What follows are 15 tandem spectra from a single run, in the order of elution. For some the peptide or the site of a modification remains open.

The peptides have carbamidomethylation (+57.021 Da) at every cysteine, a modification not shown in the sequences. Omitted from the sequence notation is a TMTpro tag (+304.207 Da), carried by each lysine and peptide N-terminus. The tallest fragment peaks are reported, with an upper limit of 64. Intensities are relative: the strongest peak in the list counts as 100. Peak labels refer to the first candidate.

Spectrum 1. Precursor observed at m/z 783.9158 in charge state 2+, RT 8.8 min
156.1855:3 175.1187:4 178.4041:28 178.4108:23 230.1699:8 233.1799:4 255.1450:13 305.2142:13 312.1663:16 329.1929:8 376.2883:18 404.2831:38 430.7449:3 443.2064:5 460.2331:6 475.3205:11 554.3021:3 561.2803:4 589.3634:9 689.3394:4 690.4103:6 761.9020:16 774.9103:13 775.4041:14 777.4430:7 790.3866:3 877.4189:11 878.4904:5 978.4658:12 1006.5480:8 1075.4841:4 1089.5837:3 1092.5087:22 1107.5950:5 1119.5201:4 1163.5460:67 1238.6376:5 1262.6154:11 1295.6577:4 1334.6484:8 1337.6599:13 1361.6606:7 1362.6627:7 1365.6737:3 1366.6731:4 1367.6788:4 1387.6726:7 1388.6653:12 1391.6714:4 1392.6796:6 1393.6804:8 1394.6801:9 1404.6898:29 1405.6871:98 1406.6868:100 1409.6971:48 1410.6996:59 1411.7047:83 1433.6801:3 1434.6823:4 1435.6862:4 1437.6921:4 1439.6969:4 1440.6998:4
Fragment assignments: 175.1187 [y1] | 255.1450 [y2-NH3] | 305.2142 [intact tag] | 312.1663 [y3-NH3] | 329.1929 [y3] | 376.2883 [a1] | 404.2831 [b1] | 443.2064 [y4-NH3] | 460.2331 [y4] | 475.3205 [b2] | 561.2803 [y5] | 589.3634 [b3] | 689.3394 [y6] | 690.4103 [b4] | 774.9103 [parent-H2O^2] | 775.4041 [parent-NH3^2] | 777.4430 [b5] | 790.3866 [y7] | 877.4189 [y8] | 878.4904 [b6] | 978.4658 [y9] | 1006.5480 [b7] | 1075.4841 [y10-NH3] | 1089.5837 [b8-H2O] | 1092.5087 [y10] | 1107.5950 [b8] | 1163.5460 [y11] | 1238.6376 [b9] | 1295.6577 [b10]
Plausible peptides:
* VANTSTQTMGPR (prob. 99%)
PTMs: only the fixed ones; Molecular formula: C58[13C]7H112N18[15N]2O22S; Precursor error: +0.9 ppm

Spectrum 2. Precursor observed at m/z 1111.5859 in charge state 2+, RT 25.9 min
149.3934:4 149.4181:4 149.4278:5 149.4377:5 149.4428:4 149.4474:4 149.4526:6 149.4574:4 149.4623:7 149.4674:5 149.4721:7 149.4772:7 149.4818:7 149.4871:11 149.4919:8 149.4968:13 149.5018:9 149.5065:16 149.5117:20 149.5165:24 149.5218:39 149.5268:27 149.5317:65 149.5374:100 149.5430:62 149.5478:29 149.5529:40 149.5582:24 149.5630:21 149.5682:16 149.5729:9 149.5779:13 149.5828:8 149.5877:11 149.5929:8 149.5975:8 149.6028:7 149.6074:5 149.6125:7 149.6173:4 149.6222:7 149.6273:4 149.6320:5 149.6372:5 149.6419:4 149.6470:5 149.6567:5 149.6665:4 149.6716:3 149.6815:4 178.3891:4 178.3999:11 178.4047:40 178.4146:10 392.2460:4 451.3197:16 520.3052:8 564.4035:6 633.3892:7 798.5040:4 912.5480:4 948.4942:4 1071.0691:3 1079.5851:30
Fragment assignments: 392.2460 [b1] | 451.3197 [y1] | 520.3052 [b2] | 564.4035 [y2] | 633.3892 [b3] | 798.5040 [y4] | 912.5480 [y5] | 948.4942 [b6] | 1079.5851 [parent-CH4SO^2]
Plausible peptides:
* SQIGEEM[Oxidation]SQNSFIK (prob. 85%)
PTMs: oxidation on M7; Molecular formula: C83[13C]14H158N20[15N]4O32S; Precursor error: +1.2 ppm; Specificity: one end was not made by the enzyme

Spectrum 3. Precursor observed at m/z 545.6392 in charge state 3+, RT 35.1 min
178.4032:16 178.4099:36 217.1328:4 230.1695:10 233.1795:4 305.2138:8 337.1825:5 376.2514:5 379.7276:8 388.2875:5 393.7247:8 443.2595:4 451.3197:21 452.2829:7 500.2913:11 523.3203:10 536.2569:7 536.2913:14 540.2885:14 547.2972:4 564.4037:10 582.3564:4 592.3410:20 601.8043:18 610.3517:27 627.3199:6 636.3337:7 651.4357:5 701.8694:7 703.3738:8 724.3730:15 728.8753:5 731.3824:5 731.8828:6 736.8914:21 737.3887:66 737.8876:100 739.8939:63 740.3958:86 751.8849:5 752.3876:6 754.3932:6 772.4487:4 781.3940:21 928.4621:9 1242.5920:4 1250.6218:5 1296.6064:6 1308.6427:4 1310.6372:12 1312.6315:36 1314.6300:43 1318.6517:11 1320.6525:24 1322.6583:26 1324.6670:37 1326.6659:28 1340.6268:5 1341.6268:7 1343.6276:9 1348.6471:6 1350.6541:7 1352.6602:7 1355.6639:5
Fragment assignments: 305.2138 [intact tag] | 376.2514 [b1] | 451.3197 [y1] | 500.2913 [y6^2] | 564.4037 [y2] | 636.3337 [b3] | 772.4487 [y4]
Plausible peptides:
* AMENIGELK + a sodium ion in place of a proton (+21.982 Da) (site open) (prob. 30%)

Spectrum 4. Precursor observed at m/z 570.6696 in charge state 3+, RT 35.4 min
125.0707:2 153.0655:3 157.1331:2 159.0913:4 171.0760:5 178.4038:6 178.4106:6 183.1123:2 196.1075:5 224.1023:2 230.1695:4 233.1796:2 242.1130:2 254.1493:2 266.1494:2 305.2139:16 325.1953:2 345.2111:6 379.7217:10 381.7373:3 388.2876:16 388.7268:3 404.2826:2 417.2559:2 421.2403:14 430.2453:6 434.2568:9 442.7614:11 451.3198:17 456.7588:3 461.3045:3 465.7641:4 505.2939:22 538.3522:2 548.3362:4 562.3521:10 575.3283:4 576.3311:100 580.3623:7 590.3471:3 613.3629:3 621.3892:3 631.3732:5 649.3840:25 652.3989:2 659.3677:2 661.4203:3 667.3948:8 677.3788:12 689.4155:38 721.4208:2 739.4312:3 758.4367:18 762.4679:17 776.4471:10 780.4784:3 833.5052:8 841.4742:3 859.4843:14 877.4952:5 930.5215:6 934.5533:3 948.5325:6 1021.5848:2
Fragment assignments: none
Plausible peptides: unknown

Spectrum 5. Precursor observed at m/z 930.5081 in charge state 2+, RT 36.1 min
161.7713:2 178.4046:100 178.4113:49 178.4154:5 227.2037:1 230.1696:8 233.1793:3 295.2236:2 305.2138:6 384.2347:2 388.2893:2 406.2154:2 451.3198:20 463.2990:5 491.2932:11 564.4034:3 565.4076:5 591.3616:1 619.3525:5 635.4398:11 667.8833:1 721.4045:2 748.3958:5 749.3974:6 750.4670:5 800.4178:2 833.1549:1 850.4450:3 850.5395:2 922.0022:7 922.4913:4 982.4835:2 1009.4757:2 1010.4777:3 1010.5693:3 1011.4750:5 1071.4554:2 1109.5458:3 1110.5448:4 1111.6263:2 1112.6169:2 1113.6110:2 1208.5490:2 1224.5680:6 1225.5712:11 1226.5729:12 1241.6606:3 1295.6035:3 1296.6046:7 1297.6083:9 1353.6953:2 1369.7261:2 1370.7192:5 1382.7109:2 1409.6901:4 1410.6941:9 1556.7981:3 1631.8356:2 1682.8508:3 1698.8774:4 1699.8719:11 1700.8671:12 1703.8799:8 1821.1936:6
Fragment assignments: 305.2138 [intact tag] | 451.3198 [y1] | 463.2990 [a1] | 491.2932 [b1] | 564.4034 [y2] | 565.4076 [y2 iso1] | 591.3616 [a2] | 619.3525 [b2] | 635.4398 [y3] | 748.3958 [b3] | 749.3974 [b3 iso1] | 750.4670 [y4] | 1009.4757 [b5] | 1010.4777 [b5 iso1] | 1011.4750 [b5 iso2]
Plausible peptides:
* WQETCVDAIK isolated at M+2 (prob. 99%)
PTMs: only the fixed ones; Molecular formula: C70[13C]14H134N16[15N]4O24S

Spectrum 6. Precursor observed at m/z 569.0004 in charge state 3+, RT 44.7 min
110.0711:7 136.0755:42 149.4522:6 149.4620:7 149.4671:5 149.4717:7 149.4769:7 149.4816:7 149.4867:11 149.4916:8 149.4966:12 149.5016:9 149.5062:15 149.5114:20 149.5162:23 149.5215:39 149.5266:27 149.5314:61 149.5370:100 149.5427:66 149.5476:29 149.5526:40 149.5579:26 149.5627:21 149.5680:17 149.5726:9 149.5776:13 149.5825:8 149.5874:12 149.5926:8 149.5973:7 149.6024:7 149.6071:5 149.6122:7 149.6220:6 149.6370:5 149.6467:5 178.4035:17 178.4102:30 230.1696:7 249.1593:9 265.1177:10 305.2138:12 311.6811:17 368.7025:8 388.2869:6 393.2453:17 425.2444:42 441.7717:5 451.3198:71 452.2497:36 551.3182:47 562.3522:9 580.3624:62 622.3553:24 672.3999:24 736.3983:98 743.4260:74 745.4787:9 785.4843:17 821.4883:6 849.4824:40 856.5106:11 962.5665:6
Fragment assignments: 136.0755 [immonium Y] | 305.2138 [intact tag] | 451.3198 [y1] | 452.2497 [b1] | 551.3182 [b2] | 562.3522 [y2-H2O] | 580.3624 [y2] | 622.3553 [b3] | 672.3999 [b4-CH4SO] | 736.3983 [b4] | 743.4260 [y3] | 785.4843 [b5-CH4SO] | 821.4883 [a5] | 849.4824 [b5] | 856.5106 [y4] | 962.5665 [b6]
Plausible peptides:
* M[Oxidation]VANLLYEK (prob. 99%)
PTMs: oxidation on M1; Molecular formula: C65[13C]14H131N13[15N]4O21S; Precursor error: +1.0 ppm; Specificity: one end was not made by the enzyme

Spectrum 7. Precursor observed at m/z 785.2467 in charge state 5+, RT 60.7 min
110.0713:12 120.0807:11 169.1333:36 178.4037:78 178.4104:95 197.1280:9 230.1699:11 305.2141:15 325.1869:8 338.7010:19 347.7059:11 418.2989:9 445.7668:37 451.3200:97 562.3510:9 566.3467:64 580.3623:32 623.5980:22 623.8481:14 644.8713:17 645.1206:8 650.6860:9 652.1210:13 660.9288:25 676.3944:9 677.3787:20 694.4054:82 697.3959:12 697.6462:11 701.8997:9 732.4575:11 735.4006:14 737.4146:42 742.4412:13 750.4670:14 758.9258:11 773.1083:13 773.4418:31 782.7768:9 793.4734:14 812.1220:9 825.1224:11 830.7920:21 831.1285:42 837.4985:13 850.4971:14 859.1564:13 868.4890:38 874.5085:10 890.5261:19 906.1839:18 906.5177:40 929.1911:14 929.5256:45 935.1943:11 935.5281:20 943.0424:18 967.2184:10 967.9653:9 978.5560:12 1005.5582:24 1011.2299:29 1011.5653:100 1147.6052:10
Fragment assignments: 110.0713 [immonium H] | 305.2141 [intact tag] | 325.1869 [internal-PVQ] | 338.7010 [y3-H2O^2] | 347.7059 [y3^2] | 418.2989 [b1] | 445.7668 [y5^2] | 451.3200 [y1] | 566.3467 [y2] | 660.9288 [b7^2] | 676.3944 [y3-H2O] | 677.3787 [y3-NH3] | 694.4054 [y3] | 732.4575 [b4] | 782.7768 [b16^3] | 793.4734 [y4] | 830.7920 [b18^3] | 831.1285 [b18^3 iso1] | 868.4890 [b19^3] | 874.5085 [b11^2] | 890.5261 [y5] | 906.1839 [b20^3] | 906.5177 [b20^3 iso1] | 935.1943 [b21^3] | 935.5281 [b21^3 iso1] | 943.0424 [b12^2] | 1005.5582 [y6] | 1011.2299 [b23^3] | 1011.5653 [b23^3 iso1]
Plausible peptides:
* LSNLVGKPSENHPLHNSGLLSLDPVQDK isolated at M+1 (prob. 95%)
PTMs: only the fixed ones; Molecular formula: C155[13C]21H289N41[15N]6O52

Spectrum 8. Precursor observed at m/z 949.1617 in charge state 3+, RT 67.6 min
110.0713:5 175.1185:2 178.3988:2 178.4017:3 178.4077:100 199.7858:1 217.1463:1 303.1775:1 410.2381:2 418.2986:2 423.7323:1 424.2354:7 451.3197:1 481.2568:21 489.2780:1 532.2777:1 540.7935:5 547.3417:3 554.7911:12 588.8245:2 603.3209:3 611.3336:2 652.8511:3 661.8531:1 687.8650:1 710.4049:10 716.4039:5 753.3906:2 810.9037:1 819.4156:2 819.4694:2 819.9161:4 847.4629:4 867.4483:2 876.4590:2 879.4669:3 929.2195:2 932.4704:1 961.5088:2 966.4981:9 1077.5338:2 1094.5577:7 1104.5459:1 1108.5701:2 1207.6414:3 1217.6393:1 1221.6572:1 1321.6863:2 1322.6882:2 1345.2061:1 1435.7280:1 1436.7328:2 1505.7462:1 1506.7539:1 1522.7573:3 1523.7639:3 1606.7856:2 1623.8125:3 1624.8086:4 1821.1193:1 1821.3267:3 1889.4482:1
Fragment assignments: 110.0713 [immonium H] | 175.1185 [y1] | 303.1775 [y2] | 418.2986 [b1] | 424.2354 [b4^2] | 481.2568 [b5^2] | 489.2780 [y4] | 547.3417 [b2] | 554.7911 [b6^2] | 603.3209 [y5] | 611.3336 [b7^2] | 652.8511 [b8-H2O^2] | 661.8531 [b8^2] | 710.4049 [b3] | 716.4039 [y6] | 753.3906 [b10-H2O^2] | 810.9037 [b11-NH3^2] | 819.4156 [b11^2] | 819.4694 [a4] | 819.9161 [b11^2 iso1] | 847.4629 [b4] | 867.4483 [b12-NH3^2] | 879.4669 [y7] | 961.5088 [b5] | 966.4981 [y8] | 1077.5338 [y9-NH3] | 1094.5577 [y9] | 1108.5701 [b6] | 1207.6414 [y10] | 1221.6572 [b7] | 1321.6863 [y11] | 1322.6882 [y11 iso1] | 1435.7280 [y12] | 1436.7328 [y12 iso1] | 1506.7539 [b10-NH3] | 1522.7573 [y13] | 1523.7639 [y13 iso1] | 1606.7856 [y14-NH3] | 1623.8125 [y14] | 1624.8086 [y14 iso1]
Plausible peptides:
* LEYHNFLTSNNLQSYLNSVQR isolated at M+1 (prob. 99%)
PTMs: only the fixed ones; Molecular formula: C120[13C]7H195N33[15N]2O39

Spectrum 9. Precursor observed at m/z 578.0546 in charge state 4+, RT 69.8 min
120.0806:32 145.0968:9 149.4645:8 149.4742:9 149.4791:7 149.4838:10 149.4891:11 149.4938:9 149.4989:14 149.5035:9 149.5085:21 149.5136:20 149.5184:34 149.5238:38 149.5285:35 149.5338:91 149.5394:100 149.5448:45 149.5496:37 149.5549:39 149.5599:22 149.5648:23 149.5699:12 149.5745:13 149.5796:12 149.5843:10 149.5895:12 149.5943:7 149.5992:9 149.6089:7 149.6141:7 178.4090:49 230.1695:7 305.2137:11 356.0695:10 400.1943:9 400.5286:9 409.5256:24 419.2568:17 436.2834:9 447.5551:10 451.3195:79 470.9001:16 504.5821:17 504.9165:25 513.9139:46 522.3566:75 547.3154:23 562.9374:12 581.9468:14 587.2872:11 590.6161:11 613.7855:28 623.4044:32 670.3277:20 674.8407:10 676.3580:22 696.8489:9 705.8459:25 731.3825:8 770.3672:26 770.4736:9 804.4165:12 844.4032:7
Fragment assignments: 120.0806 [immonium F] | 305.2137 [intact tag] | 419.2568 [b1] | 451.3195 [y1] | 522.3566 [y2] | 547.3154 [b2] | 623.4044 [y3] | 676.3580 [b3] | 696.8489 [y10^2] | 770.4736 [y4] | 804.4165 [b4]
Plausible peptides:
* NQEQLAAELAEFTAK, carrying a calcium ion in place of two protons (+37.947 Da) at an undetermined site (prob. 90%)

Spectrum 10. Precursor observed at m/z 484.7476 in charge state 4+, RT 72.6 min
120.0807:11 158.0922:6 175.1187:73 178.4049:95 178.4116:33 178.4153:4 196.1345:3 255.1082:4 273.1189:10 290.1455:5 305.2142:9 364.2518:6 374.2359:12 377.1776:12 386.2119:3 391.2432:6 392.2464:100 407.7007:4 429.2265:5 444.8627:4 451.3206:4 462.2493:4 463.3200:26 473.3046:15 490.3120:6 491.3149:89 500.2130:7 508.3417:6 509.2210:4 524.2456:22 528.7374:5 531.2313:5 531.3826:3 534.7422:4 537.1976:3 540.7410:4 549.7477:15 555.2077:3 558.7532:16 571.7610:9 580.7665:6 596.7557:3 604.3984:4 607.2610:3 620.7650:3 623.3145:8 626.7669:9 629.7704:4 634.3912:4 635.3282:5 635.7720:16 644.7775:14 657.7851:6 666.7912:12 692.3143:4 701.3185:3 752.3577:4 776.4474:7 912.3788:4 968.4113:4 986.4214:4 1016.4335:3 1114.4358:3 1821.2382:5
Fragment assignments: 120.0807 [immonium F] | 158.0922 [y1-NH3] | 175.1187 [y1] | 273.1189 [y2-NH3] | 290.1455 [y2] | 305.2142 [intact tag] | 364.2518 [a1] | 377.1776 [y3] | 392.2464 [b1] | 463.3200 [a2] | 473.3046 [b2-H2O] | 491.3149 [b2] | 524.2456 [y4] | 531.2313 [y9^2] | 571.7610 [y10-H2O^2] | 580.7665 [y10^2] | 604.3984 [b3] | 623.3145 [y5] | 629.7704 [y11-NH3^2] | 657.7851 [y12-H2O^2] | 666.7912 [y12^2] | 776.4474 [b5] | 986.4214 [y8-H2O]
Plausible peptides:
* SVLGDVGITEVFSDR plus a calcium ion in place of two protons (+37.947 Da), site not determined (prob. 90%)

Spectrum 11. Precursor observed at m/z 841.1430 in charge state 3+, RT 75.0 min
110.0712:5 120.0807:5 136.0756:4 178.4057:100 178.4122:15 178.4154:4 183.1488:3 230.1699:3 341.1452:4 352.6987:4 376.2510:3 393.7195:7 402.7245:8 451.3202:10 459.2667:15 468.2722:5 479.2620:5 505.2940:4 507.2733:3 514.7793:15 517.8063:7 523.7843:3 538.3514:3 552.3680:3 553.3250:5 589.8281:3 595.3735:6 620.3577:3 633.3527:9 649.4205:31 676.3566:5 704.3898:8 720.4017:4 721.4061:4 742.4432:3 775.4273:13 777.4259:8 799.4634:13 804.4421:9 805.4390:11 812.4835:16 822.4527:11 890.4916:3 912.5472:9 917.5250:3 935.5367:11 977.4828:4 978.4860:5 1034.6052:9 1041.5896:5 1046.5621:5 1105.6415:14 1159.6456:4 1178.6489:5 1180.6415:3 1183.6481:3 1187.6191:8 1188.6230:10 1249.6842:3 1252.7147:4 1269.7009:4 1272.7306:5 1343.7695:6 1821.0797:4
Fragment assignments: 110.0712 [immonium H] | 120.0807 [immonium F] | 376.2510 [b1] | 451.3202 [y1] | 538.3514 [y2] | 589.8281 [y8^2] | 595.3735 [y3] | 720.4017 [b4] | 742.4432 [y4] | 777.4259 [b5] | 799.4634 [y5] | 805.4390 [b13^2] | 890.4916 [b15^2] | 912.5472 [y6] | 1041.5896 [y7] | 1046.5621 [b8] | 1159.6456 [b9] | 1178.6489 [y8] | 1249.6842 [y9] | 1272.7306 [b10] | 1343.7695 [b11]
Plausible peptides:
* AICAGPTALLAHEIGFGSK (prob. 99%)
PTMs: only the fixed ones; Molecular formula: C101[13C]14H187N25[15N]4O31S; Precursor error: +2.1 ppm; Specificity: one end was not made by the enzyme

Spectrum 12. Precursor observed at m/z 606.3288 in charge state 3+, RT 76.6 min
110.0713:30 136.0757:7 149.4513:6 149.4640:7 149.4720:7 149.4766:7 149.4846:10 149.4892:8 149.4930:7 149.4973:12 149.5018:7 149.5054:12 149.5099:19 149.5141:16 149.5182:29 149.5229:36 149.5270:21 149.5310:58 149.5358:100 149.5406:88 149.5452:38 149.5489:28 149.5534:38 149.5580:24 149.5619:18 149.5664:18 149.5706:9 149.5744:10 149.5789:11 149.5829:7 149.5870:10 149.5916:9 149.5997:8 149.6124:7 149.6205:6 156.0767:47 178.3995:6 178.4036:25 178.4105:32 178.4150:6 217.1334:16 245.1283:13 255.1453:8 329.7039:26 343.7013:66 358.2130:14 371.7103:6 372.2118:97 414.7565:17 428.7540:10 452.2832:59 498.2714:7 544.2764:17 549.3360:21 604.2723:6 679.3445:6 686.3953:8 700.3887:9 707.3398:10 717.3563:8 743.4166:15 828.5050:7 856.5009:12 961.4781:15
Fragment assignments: 110.0713 [immonium H] | 136.0757 [immonium Y] | 156.0767 [y1] | 255.1453 [y2] | 343.7013 [b3^2] | 358.2130 [internal-IPF] | 372.2118 [b4^2] | 428.7540 [b5^2] | 452.2832 [b1] | 544.2764 [internal-PFLAD] | 549.3360 [b2] | 604.2723 [y5] | 686.3953 [b3] | 700.3887 [b10^2] | 707.3398 [internal-PFLADY] | 717.3563 [y6] | 743.4166 [b4] | 828.5050 [a5] | 856.5009 [b5] | 961.4781 [y8]
Plausible peptides:
* FPHGIPFLADYVH (prob. 99%)
PTMs: only the fixed ones; Molecular formula: C83[13C]7H126N18[15N]2O20; Precursor error: +0.7 ppm; Specificity: one end was not made by the enzyme

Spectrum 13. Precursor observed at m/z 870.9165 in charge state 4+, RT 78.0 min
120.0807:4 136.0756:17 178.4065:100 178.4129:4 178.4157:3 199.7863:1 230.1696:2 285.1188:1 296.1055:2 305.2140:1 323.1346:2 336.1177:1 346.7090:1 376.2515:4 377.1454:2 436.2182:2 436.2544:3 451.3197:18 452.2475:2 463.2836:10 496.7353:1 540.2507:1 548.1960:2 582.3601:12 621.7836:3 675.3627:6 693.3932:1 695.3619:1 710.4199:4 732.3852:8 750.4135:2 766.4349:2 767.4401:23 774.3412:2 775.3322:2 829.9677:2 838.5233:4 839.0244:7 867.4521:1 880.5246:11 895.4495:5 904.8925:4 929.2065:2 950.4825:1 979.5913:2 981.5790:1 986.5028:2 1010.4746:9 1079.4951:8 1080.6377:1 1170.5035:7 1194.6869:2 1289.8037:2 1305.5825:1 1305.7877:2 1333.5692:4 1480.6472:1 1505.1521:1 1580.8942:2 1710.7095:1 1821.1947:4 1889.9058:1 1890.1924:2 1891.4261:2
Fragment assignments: 120.0807 [immonium F] | 136.0756 [immonium Y] | 305.2140 [intact tag] | 336.1177 [internal-DGY] | 376.2515 [b1] | 377.1454 [internal-FDN] | 451.3197 [y1] | 463.2836 [b2] | 548.1960 [internal-PDGYD] | 582.3601 [y2] | 675.3627 [b4] | 693.3932 [y3-NH3] | 710.4199 [y3] | 732.3852 [b5] | 750.4135 [y4-NH3] | 767.4401 [y4] | 867.4521 [a6] | 880.5246 [y5] | 895.4495 [b6] | 979.5913 [y6] | 1010.4746 [b7] | 1080.6377 [y7] | 1170.5035 [b8] | 1194.6869 [y8] | 1305.5825 [a9] | 1333.5692 [b9] | 1480.6472 [b10]
Plausible peptides:
* ASPDGYDCYFDNVGGEFSNTVIGQMK isolated at M+1 (prob. 99%)
PTMs: only the fixed ones; Molecular formula: C140[13C]14H229N33[15N]4O50S2

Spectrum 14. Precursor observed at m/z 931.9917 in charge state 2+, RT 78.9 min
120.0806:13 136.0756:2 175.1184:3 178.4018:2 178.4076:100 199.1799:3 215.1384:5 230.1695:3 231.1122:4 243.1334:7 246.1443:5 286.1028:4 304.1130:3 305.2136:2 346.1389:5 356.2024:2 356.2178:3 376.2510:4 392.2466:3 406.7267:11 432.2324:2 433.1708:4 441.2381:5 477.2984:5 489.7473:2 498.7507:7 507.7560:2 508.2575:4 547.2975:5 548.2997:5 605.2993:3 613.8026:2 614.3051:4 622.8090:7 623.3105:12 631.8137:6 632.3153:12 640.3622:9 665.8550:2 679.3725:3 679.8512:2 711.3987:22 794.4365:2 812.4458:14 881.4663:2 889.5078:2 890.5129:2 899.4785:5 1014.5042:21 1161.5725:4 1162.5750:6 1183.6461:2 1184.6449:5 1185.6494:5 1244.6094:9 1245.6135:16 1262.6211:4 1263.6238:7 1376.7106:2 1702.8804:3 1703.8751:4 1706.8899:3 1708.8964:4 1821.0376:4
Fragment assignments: 120.0806 [immonium F] | 136.0756 [immonium Y] | 246.1443 [y2] | 286.1028 [internal-TSD-H2O] | 304.1130 [internal-TSD] | 305.2136 [intact tag] | 356.2178 [internal-LLE] | 376.2510 [b1] | 477.2984 [b2] | 640.3622 [b3] | 711.3987 [b4] | 794.4365 [b5-H2O] | 812.4458 [b5] | 881.4663 [b6-H2O] | 899.4785 [b6] | 1014.5042 [b7] | 1161.5725 [b8] | 1162.5750 [b8 iso1] | 1244.6094 [b9-H2O] | 1262.6211 [b9]
Plausible peptides:
* ATYATSDFTLLELN (prob. 99%)
PTMs: only the fixed ones; Molecular formula: C78[13C]7H132N16[15N]2O28; Precursor error: +2.9 ppm; Specificity: one end was not made by the enzyme

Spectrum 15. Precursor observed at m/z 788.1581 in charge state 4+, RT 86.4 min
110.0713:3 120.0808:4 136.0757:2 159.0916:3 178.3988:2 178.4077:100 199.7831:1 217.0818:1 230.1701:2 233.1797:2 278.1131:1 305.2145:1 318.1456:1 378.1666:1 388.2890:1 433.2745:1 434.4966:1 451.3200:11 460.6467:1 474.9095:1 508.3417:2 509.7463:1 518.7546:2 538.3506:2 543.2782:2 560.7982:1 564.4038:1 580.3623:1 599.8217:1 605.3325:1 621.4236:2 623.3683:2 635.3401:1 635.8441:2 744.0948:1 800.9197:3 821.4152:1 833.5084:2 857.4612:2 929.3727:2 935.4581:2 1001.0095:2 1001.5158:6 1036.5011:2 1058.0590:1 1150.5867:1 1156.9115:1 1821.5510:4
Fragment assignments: 159.0916 [immonium W] | 305.2145 [intact tag] | 451.3200 [y1] | 564.4038 [y2] | 605.3325 [b2] | 621.4236 [y3] | 800.9197 [y11^2] | 821.4152 [b4] | 857.4612 [y12^2] | 935.4581 [b5] | 1001.0095 [y15^2] | 1036.5011 [b6]
Plausible peptides:
* WNTDNTLGTEIAIEDQICQGLK, carrying a sodium ion in place of a proton (+21.982 Da) at an undetermined site (prob. 40%)

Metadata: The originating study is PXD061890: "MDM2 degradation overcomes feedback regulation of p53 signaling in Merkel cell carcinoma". The sample originates from Homo sapiens. Cells lysed in 8 M urea/EPPS, reduced (TCEP), alkylated (iodoacetamide), methanol-chloroform precipitated, trypsin digested, TMT labelled and fractionated; analysed on Orbitrap Fusion Lumos. The proteins underwent trypsin digestion. Instrument = Orbitrap Fusion Lumos; fragmentation = HCD.